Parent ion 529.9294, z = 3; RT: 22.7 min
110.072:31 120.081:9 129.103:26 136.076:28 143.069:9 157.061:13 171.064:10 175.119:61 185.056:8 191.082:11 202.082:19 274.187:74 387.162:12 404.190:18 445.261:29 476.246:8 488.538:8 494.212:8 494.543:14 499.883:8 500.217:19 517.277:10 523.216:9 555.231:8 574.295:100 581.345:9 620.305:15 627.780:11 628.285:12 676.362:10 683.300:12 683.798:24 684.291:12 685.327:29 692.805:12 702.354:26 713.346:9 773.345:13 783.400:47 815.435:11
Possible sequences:
1. SNEK[+57.0215]EQLQGLNDR | 60%
2. SNEKE[+57.0215]QLQGLNDR | 5%
3. SNE[+57.0215]KEQLQGLNDR | 5%
The fragments leave the site open.
Labelled peaks (first sequence):
  574.295 y5
  175.119 y1
  685.327 y6-NH3
  702.354 y6
  202.082 b2
  404.190 y3
  773.345 b6
  387.162 y3-NH3
  815.435 y7
  517.277 y4
  185.056 b2-NH3

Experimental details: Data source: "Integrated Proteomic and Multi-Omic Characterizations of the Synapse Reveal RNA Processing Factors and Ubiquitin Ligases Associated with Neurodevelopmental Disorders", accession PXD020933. Species in the dataset: Homo sapiens and Mus musculus. Enzymatic digestion was performed using trypsin. The mass spectrometer used was Q Exactive, with HCD as the fragmentation method.